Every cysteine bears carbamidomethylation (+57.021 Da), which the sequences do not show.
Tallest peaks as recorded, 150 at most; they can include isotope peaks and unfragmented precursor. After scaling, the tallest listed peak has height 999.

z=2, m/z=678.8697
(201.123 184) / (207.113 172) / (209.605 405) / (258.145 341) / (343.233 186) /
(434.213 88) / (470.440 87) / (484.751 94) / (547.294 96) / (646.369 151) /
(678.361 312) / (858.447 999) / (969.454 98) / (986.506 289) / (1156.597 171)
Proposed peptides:
1. SIGIQPDVLVCR | 99%
Modifications: only the fixed ones | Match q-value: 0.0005 | Residues whose order the peaks leave open: S1-I2, P6-D7, V10-R12
Fragment annotation: {"434.213": "y3", "547.294": "y4", "646.369": "y5", "858.447": "y7", "986.506": "y8", "1156.597": "y10", "201.123": "b2", "258.145": "b3", "484.751": "y8-H2O^2"}

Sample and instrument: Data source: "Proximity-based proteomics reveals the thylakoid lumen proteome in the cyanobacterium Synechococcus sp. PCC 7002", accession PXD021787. The study's record names Synechococcus sp. and Picosynechococcus sp. PCC 7002. The sample: strain: PCC 7002; material: cells; medium: A+ medium, 37 °C, continuous light; treatment: biotin-phenol 2.5 mM 30 min then H2O2 10 mM 1 min (APEX2 labelling); extract: streptavidin enrichment of biotinylated proteins, on-bead trypsin digest. Protease: trypsin. Note that the instrument was Q Exactive HF-X. The peak lists were processed by MaxQuant, which moves fragments of known charge to their 1+ m/z.